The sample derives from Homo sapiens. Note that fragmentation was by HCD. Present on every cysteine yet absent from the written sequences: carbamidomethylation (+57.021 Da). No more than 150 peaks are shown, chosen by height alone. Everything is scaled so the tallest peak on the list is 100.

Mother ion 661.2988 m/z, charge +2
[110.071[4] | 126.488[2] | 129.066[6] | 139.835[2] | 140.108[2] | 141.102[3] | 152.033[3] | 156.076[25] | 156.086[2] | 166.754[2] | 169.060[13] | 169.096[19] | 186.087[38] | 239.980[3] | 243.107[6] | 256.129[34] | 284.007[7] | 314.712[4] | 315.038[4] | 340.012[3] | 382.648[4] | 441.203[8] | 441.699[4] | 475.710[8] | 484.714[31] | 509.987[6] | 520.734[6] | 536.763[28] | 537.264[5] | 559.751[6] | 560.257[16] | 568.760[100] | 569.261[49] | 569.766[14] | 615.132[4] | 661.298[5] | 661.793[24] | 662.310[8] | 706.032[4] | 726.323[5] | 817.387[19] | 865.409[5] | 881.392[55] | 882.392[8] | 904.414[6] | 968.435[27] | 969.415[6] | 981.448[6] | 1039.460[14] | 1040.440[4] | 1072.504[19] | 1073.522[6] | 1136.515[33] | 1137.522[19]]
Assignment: GQPASPSAHM(ox)VSH (prob. 99%)
Chemical formula: C54H84N18O19S | Explained intensity: 73% | Bonds covered: 6 of 12 | Order taken from the database: G1-Q2, P6-V11
What each peak is: Imm-H at 110.071 | int(PA-CO) at 141.102 | y1 at 156.076 | b2-NH3 at 169.060 | int(PA) at 169.096 | b2 at 186.087 | y2 at 243.107 | int(PAS) at 256.129 | b5 at 441.203 | y9-H2O²⁺ at 475.710 | y9²⁺ at 484.714 | y11-CH4SO²⁺ at 536.763 | y11-CH4SO²⁺+i at 537.264 | y11-H2O²⁺ at 559.751 | y11²⁺ at 568.760 | y11²⁺+i at 569.261 | y11²⁺+2i at 569.766 | prec²⁺ at 661.298 | y8-CH4SO at 817.387 | y8 at 881.392 | y8+i at 882.392 | y10 at 1039.460 | y11 at 1136.515 | y11+i at 1137.522